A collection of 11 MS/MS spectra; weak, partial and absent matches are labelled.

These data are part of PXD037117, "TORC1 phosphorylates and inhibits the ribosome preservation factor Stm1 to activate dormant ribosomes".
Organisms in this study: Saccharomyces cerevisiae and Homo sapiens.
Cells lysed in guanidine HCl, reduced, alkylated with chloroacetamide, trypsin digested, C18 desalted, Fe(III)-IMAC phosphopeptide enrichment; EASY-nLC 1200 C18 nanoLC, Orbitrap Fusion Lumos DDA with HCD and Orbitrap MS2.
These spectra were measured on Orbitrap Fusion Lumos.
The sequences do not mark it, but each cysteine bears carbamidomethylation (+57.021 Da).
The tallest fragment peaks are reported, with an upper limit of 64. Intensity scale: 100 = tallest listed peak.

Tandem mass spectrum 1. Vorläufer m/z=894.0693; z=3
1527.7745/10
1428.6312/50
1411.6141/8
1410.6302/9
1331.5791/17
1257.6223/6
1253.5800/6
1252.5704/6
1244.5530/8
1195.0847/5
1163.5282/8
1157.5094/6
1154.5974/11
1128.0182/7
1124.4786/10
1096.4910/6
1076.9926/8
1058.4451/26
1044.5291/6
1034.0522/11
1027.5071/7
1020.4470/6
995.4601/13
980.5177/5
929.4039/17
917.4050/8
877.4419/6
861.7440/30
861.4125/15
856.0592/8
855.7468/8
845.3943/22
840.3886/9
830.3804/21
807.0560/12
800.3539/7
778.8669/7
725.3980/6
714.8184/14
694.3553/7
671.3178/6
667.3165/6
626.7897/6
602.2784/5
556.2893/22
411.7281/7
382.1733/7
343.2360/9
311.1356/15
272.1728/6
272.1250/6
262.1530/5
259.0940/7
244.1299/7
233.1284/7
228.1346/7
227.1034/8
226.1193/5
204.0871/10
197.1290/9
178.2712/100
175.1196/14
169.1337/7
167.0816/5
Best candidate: YPESNRT[+79.9663]PVKPSSVEEEDSFFR (0.65); alternatively YPES[+79.9663]NRTPVKPSSVEEEDSFFR (0.30)
Neutral mass: 2679.186 Da
Matched peaks (top candidate): y1 = 175.12, a2 = 233.13, PSS internal = 272.13, SFF internal = 382.17, y4 = 556.29, b10^2+ = 626.79, y5 = 671.32, y12^2+ = 714.82, y13^2+ = 778.87, y6 = 800.35, b7-H3PO4 = 830.38, p-H3PO4^3+ = 861.41, p-H3PO4^3+ iso1 = 861.74, y7 = 929.40, y8 = 1058.45, a9 = 1096.49, b9 = 1124.48, b10-H3PO4 = 1154.60, y9 = 1157.51, y10 = 1244.55, b10 = 1252.57, b10 iso1 = 1253.58, y11 = 1331.58, y12-H2O = 1410.63, y12-NH3 = 1411.61, y12 = 1428.63

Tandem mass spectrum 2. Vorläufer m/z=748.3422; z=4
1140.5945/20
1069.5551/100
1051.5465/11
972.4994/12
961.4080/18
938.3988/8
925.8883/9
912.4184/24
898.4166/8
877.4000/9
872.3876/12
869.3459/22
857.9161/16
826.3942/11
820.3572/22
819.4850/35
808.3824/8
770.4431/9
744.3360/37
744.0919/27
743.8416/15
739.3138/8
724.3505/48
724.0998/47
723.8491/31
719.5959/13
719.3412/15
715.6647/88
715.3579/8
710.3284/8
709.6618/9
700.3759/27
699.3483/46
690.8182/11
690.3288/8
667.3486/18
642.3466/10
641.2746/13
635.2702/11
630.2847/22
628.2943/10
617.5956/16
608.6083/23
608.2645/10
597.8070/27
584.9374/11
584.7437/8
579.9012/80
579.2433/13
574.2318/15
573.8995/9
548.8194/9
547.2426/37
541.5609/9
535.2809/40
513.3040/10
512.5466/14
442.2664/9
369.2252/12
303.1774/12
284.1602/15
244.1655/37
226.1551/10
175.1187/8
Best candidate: RQRGS[+79.9663]ETGSETHESDLAPSDKEAPTPK (0.75); alternatively RQRGSETGS[+79.9663]ETHESDLAPSDKEAPTPK (0.10); alternatively RQRGSET[+79.9663]GSETHESDLAPSDKEAPTPK (0.10)
Neutral mass: 2989.340 Da
Matched peaks (top candidate): y2-H2O = 226.16, y2 = 244.17, b5-H3PO4^2+ = 284.16, y4 = 442.27, b13^3+ = 512.55, y5 = 513.30, y10^2+ = 535.28, b14^3+ = 541.56, b15^3+ = 579.90, b10^2+ = 584.74, b16^3+ = 617.60, PSDKEA internal = 628.29, b11^2+ = 635.27, b17^3+ = 641.27, y6 = 642.35, p-H3PO4^4+ = 723.85, p-H3PO4^4+ iso1 = 724.10, p-H3PO4^4+ iso2 = 724.35, p-H2O^4+ = 743.84, p-NH3^4+ = 744.09, p-NH3^4+ iso1 = 744.34, y7 = 770.44, b15-H3PO4^2+ = 820.36, b15^2+ = 869.35, b17-H3PO4^2+ = 912.42, b16^2+ = 925.89, b17^2+ = 961.41, y9 = 972.50, y10-H2O = 1051.55, y10 = 1069.56, y11 = 1140.59

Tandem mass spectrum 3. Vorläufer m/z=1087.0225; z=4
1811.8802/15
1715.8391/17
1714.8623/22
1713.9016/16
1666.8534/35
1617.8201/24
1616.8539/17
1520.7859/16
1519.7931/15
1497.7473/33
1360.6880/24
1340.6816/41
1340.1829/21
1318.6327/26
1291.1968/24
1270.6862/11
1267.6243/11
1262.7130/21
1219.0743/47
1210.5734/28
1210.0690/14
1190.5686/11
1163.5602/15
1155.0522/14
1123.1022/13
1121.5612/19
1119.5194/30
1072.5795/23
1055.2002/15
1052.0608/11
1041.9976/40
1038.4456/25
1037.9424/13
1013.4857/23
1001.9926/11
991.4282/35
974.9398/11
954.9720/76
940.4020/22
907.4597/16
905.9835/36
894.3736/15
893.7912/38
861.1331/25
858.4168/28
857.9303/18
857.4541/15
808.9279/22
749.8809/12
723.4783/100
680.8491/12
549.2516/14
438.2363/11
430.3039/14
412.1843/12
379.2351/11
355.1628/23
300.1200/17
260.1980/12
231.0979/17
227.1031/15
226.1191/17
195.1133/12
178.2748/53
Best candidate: none found
Neutral mass: 4344.061 Da

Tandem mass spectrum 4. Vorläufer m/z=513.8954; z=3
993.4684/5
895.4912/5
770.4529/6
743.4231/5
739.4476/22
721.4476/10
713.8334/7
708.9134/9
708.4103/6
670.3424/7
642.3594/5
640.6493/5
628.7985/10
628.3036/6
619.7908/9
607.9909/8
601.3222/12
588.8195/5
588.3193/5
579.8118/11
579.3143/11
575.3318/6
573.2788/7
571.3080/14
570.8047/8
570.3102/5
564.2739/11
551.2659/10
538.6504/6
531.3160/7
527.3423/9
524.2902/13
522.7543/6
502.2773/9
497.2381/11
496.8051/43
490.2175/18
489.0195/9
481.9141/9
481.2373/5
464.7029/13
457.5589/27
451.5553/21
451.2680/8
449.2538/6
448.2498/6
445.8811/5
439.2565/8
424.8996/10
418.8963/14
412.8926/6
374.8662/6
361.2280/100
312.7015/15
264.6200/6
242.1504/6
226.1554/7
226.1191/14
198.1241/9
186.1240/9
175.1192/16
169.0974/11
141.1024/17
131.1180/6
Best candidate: APQTS[+79.9663]SS[+79.9663]PPPVRR (0.60); alternatively APQTS[+79.9663]S[+79.9663]SPPPVRR (0.25); alternatively other (0.15)
Neutral mass: 1538.664 Da
Matched peaks (top candidate): a2 = 141.10, b2 = 169.10, y1 = 175.12, y5^2+ = 312.70, y6^2+ = 361.23, y8-H3PO4^2+ = 439.26, p-H3PO4^3+ = 481.24, y12^3+ = 490.22, y9-H3PO4^2+ = 522.75, y4 = 527.34, y10-H3PO4^2+ = 573.28, y6 = 721.45

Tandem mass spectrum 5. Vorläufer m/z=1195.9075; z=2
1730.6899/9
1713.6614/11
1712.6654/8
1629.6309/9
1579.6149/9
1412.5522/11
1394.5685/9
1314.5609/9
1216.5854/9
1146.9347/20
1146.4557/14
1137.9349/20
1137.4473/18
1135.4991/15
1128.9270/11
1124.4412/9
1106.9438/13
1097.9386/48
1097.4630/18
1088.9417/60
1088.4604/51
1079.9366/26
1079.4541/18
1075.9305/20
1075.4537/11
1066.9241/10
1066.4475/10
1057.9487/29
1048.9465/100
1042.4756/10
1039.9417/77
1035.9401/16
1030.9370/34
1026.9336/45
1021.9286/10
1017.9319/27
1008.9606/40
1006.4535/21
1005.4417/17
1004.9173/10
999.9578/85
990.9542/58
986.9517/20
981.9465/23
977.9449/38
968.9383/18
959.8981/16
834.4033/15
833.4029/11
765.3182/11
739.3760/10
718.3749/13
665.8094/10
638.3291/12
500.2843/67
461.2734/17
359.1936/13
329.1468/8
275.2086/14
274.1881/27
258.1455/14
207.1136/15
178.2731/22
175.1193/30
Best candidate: no confident match
Neutral mass: 2389.800 Da

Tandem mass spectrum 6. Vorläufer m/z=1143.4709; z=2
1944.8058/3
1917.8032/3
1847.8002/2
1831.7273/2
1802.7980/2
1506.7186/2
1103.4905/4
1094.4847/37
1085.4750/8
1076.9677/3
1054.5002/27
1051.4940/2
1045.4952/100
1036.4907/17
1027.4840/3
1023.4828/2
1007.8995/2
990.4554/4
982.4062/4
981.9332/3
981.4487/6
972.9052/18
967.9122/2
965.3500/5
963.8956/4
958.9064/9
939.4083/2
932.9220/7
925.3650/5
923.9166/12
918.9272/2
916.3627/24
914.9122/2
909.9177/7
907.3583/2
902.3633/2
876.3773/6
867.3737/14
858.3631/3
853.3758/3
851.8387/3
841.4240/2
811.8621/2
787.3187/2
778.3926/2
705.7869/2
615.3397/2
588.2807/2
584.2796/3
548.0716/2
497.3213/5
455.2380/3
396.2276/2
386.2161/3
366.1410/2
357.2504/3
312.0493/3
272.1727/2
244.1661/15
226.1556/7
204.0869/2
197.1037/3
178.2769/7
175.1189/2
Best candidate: GRTAS[+79.9663]ETRS[+79.9663]EGSEYEEIPK (0.65); alternatively GRTASET[+79.9663]RS[+79.9663]EGSEYEEIPK (0.20); alternatively GRTAS[+79.9663]ETRSEGS[+79.9663]EYEEIPK (0.10)
Neutral mass: 2284.927 Da
Matched peaks (top candidate): b2-NH3 = 197.10, y2-H2O = 226.16, y2 = 244.17, y3 = 357.25, b4 = 386.22, b5-H3PO4 = 455.24, b6-H3PO4 = 584.28, y5 = 615.34, b13-H3PO4^2+ = 705.79, y6 = 778.39, b14-H3PO4^2+ = 787.32, b8-H3PO4 = 841.42, b15-H3PO4^2+ = 851.84, y14-H2O^2+ = 858.36, y14^2+ = 867.37, b16-H3PO4^2+ = 916.36, b8 = 939.41, b16^2+ = 965.35, b17-H3PO4^2+ = 972.91, y9 = 1051.49, p-H3PO4^2+ = 1094.48, y13-H3PO4 = 1506.72, b16-H3PO4 = 1831.73, b17-H3PO4 = 1944.81

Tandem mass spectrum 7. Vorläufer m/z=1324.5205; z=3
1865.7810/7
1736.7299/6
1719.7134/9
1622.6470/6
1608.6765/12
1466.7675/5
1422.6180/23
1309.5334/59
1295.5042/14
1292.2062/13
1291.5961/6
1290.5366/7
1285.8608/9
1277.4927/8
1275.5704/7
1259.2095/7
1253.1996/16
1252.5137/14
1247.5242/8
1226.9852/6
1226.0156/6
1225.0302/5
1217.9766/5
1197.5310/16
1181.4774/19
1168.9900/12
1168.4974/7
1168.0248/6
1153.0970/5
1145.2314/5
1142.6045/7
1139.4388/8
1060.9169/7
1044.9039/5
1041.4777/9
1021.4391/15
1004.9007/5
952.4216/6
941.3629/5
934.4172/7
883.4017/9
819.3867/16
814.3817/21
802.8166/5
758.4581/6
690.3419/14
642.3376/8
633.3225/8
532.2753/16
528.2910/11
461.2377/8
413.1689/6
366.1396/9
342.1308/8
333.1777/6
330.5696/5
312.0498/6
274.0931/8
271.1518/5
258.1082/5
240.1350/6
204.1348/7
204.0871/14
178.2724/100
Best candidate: NRKEGGGDS[+79.9663]SASS[+79.9663]PTEEEQEQGEIGACSDEGTAQEGK (0.55); alternatively NRKEGGGDSS[+79.9663]ASS[+79.9663]PTEEEQEQGEIGACSDEGTAQEGK (0.20); alternatively NRKEGGGDS[+79.9663]SAS[+79.9663]SPTEEEQEQGEIGACSDEGTAQEGK (0.10); alternatively NRKEGGGDSSAS[+79.9663]S[+79.9663]PTEEEQEQGEIGACSDEGTAQEGK (0.05)
Neutral mass: 3970.540 Da
Matched peaks (top candidate): y2 = 204.13, EQ internal = 258.11, b2 = 271.15, y3 = 333.18, y4 = 461.24, b4 = 528.29, y5 = 532.28, y6 = 633.32, b6 = 642.34, y7 = 690.34, b8 = 814.38, y8 = 819.39, b9-H3PO4 = 883.40, y9 = 934.42, b19-H3PO4^2+ = 1004.90, y10 = 1021.44, b11-H3PO4 = 1041.48, b11 = 1139.44, y11 = 1181.48, y12 = 1252.51, b13-H3PO4 = 1295.50, y13 = 1309.53, y14 = 1422.62, y16 = 1608.68, b16-H3PO4 = 1622.65, y17-NH3 = 1719.71, y17 = 1736.73, y18 = 1865.78

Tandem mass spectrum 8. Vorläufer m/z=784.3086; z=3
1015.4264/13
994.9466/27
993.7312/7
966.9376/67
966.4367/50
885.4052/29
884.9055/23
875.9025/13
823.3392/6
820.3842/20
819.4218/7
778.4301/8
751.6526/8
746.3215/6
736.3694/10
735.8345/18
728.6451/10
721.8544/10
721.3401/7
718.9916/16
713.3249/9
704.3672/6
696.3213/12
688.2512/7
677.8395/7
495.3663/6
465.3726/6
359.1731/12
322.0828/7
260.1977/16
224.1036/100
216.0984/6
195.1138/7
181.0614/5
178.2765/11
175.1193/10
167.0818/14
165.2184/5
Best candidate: none found
Neutral mass: 2349.904 Da

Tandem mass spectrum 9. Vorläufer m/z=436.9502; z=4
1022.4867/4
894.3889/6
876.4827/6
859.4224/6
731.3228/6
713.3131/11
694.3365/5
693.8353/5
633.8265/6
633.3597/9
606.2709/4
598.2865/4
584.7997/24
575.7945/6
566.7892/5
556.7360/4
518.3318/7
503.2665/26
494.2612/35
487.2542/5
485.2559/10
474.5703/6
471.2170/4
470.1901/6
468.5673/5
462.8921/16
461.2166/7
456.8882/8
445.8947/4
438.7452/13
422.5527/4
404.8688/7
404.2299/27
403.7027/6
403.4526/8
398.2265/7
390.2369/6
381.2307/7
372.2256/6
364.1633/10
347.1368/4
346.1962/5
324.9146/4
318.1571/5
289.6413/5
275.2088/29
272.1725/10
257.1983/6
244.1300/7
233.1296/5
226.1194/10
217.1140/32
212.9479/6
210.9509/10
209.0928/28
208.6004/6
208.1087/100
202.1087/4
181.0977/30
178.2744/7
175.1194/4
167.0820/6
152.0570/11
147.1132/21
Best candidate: QPSS[+79.9663]PYEDKDKDKK (0.80); alternatively QPS[+79.9663]SPYEDKDKDKK (0.15)
Neutral mass: 1743.772 Da
Matched peaks (top candidate): y1 = 147.11, b2-H2O = 208.11, b2-NH3 = 209.09, b2 = 226.12, DK internal = 244.13, y2-H2O = 257.20, y2 = 275.21, y3-H2O = 372.23, y6^2+ = 381.23, y3 = 390.24, y10^3+ = 422.55, y7^2+ = 438.75, DKDK internal = 487.25, y8-H2O^2+ = 494.26, y8^2+ = 503.27, y4 = 518.33, y9-H2O^2+ = 575.79, y9^2+ = 584.80, y5 = 633.36, y7 = 876.48

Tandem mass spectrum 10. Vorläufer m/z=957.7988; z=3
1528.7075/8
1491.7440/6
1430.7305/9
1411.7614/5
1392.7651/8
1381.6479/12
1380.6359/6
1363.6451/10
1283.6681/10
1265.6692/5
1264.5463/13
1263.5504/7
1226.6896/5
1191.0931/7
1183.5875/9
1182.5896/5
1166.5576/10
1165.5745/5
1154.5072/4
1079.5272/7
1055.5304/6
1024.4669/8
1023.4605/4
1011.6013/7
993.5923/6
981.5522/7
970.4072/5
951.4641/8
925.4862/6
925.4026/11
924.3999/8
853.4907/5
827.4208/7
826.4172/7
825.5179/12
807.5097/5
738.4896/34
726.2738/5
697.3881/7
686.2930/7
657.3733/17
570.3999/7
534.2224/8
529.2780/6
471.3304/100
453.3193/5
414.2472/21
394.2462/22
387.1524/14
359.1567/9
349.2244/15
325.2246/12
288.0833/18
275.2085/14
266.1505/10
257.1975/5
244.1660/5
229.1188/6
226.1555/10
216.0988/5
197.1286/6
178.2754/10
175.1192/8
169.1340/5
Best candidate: KPPAPPS[+79.9663]PVQSQSPS[+79.9663]TNWSPAVPVKK (0.85); alternatively KPPAPPS[+79.9663]PVQSQSPSTNWS[+79.9663]PAVPVKK (0.05)
Neutral mass: 2870.375 Da
Matched peaks (top candidate): PV-CO internal = 169.13, PV internal = 197.13, QS internal = 216.10, b2 = 226.16, y2-H2O = 257.20, PPA internal = 266.15, y2 = 275.21, PVK internal = 325.22, b4 = 394.25, y4-H2O = 453.32, y4 = 471.33, y5 = 570.40, b7-H3PO4 = 657.37, PPS[+79.9663]PVQ internal = 686.29, y7 = 738.49, y8-H2O = 807.51, y8 = 825.52, b9-H3PO4 = 853.49, b9 = 951.46, b10-H3PO4 = 981.55, y9-H2O = 993.59, y9 = 1011.60, b10 = 1079.53, b11 = 1166.56, y11 = 1226.69, b13-H3PO4 = 1283.67, b13-H2O = 1363.65, b13 = 1381.65, y13-H3PO4 = 1392.77

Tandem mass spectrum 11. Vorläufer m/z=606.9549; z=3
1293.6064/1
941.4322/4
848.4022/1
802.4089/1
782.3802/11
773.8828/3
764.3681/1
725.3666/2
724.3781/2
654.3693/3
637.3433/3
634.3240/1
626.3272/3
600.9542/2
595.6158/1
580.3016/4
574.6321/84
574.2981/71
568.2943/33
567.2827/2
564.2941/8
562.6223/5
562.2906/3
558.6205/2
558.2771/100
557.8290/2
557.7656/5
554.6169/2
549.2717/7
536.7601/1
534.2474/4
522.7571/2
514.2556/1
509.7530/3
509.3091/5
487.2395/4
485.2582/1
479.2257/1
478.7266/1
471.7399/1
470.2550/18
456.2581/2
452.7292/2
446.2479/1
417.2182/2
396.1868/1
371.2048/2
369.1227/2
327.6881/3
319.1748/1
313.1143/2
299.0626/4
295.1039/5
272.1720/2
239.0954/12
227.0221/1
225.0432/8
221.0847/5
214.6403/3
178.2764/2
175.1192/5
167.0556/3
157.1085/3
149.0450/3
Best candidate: RPAEATSS[+79.9663]PTSPERPR (0.80); alternatively RPAEATS[+79.9663]SPTSPERPR (0.15)
Neutral mass: 1817.843 Da
Matched peaks (top candidate): y1-H2O = 157.11, y1 = 175.12, y3^2+ = 214.64, y2 = 272.17, y5-NH3^2+ = 319.17, y5^2+ = 327.69, y6^2+ = 371.20, y8^2+ = 470.26, p-H3PO4^3+ = 574.30, p-H3PO4^3+ iso1 = 574.63, p-H2O^3+ = 600.95, b6 = 626.33, y12-H3PO4^2+ = 634.32, y5-NH3 = 637.34, y5 = 654.37, y6-NH3 = 724.38, b15-H3PO4^2+ = 773.88, b8-H3PO4 = 782.38, b13-H3PO4 = 1293.61